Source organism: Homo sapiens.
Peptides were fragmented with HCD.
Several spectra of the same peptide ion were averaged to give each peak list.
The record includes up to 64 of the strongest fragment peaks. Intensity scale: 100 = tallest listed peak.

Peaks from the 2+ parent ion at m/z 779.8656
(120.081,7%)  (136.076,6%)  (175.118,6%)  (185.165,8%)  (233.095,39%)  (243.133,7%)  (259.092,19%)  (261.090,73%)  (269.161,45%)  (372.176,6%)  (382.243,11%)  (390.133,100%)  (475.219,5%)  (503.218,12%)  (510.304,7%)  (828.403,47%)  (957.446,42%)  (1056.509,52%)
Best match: MEEIVEGC[+57.0215]TGALHI
Probability correct: 99%
Chemical formula: C65H107N17O23S2; Residues the ladder does not order: M1-E2, G7-T9, G10-A11, H13-I14
Interpreted peaks:
269.161: y2
382.243: y3
510.304: y5
828.403: y8
957.446: y9
1056.509: y10
261.090: b2
390.133: b3
503.218: b4
233.095: a2
475.219: a4
243.133: internal EI
259.092: internal EE
372.176: internal EEI